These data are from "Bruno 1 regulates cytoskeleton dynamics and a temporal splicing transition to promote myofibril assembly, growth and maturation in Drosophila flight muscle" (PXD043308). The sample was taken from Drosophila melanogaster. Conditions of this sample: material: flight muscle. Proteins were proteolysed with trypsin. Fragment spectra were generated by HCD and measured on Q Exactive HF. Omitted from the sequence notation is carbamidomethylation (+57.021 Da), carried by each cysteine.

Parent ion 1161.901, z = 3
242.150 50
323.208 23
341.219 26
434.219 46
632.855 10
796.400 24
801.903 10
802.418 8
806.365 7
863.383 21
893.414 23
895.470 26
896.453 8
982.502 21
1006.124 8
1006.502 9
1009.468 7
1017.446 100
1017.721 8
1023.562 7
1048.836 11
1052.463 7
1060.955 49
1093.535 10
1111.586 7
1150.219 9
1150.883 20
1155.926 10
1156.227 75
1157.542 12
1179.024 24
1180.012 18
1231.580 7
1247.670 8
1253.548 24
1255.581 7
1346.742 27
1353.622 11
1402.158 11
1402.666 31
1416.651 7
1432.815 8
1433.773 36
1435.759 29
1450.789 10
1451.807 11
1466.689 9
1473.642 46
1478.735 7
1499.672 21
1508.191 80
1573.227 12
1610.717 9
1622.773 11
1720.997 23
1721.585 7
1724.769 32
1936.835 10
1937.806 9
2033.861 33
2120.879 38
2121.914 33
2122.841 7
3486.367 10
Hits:
* QIVKPDVSFIHVSPPDNHGYCSLGTSVDCVR (prob. 99%)
Elemental formula: C151H235N43O48S2; Calculated monoisotopic mass: 3482.6711 Da; Matched intensity: 67%; Bonds covered: 18 of 30; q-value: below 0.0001; Source protein: GM14349p (anon-WO0153538.36, Q9VAC1); Residues: 151-181
Fragment annotation:
y3: 434.219
y8: 893.414
y9: 1006.502
y10: 1093.535
y11: 1253.548
y12: 1416.651
y13: 1473.642
y14: 1610.717
y15: 1724.769
y17: 1936.835
y18: 2033.861
y18^2+: 1017.446
y19: 2120.879
y19^2+: 1060.955
y21^2+: 1179.024
y25^2+: 1402.158
y27^2+: 1508.191
b2: 242.150
b3: 341.219
b11^2+: 632.855
b13: 1450.789
y19-NH3^2+: 1052.463
y27-NH3^2+: 1499.672
b3-H2O: 323.208
b11-NH3: 1247.670
b12-NH3: 1346.742
b13-H2O: 1432.815
b13-NH3: 1433.773
p-NH3^3+: 1156.227
y25^2+ isotope: 1402.666